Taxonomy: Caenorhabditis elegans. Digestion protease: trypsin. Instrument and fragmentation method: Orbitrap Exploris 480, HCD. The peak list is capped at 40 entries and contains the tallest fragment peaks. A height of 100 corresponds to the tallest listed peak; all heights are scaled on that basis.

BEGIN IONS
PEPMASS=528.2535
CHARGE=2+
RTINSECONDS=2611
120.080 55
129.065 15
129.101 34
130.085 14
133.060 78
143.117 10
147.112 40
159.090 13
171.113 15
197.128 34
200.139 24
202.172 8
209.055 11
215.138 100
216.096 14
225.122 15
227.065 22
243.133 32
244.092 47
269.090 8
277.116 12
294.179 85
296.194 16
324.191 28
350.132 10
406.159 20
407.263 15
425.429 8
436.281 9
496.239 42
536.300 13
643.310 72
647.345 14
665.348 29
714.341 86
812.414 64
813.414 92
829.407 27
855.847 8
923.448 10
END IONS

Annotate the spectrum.
147.112,y1
294.179,y2
407.263,y3
536.300,y4
665.348,y5
812.414,y6
244.092,b2
129.101,y1-H2O
130.085,y1-NH3
923.448,y7-NH3
227.065,b2-NH3
216.096,a2
406.159,internal-FEE
120.080,immonium F

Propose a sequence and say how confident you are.
DQFEEIFK (very strong)

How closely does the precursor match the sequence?
The expected m/z is 528.2558, making the error -4.4 ppm.